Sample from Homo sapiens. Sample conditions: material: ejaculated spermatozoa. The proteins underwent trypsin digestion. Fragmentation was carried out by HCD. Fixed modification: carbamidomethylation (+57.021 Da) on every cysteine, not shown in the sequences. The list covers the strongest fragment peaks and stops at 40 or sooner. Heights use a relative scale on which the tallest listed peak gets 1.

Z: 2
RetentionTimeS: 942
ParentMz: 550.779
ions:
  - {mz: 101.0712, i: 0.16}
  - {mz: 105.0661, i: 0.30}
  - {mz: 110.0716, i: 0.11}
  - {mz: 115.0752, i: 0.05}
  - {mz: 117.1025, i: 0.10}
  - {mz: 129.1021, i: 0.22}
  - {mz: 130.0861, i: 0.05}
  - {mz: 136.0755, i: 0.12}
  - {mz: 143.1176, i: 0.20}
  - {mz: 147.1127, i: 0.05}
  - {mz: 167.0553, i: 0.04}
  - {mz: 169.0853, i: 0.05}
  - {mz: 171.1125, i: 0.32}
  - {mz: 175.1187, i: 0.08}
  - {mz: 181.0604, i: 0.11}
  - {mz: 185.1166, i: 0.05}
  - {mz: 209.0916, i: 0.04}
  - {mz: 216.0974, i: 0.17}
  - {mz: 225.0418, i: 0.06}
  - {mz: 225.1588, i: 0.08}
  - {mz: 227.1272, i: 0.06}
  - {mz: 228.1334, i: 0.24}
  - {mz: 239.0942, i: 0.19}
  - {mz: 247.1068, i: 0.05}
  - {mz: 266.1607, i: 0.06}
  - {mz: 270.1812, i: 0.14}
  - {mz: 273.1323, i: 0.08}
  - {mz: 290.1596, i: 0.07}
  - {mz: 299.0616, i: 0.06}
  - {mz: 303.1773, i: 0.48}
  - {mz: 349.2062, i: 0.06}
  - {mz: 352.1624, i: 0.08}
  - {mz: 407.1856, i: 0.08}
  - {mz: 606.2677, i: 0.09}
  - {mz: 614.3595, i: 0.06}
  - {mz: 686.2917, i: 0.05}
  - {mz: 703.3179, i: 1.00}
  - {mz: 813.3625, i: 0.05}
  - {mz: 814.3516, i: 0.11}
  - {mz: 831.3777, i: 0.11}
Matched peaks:
175.1187	y1 +R
303.1773	y2 +Q
606.2677	y5 +GMD
703.3179	y6 +P
352.1624	y6 2+
831.3777	y7 +Q
171.1125	b2 +GL
270.1812	b3 +V
686.2917	y6-NH3
813.3625	y7-H2O
814.3516	y7-NH3
407.1856	y7-H2O 2+
143.1176	a2
228.1334	internal VQ
101.0712	immonium Q
Peptide call: GLVQPGMDQR, firm
Elemental formula: C45H77N15O15S
Explained intensity: 58%
Protein's organism: Homo sapiens
Precursor neutral mass: 1099.543 Da
Residues whose order the peaks leave open: G1-L2, G6-D8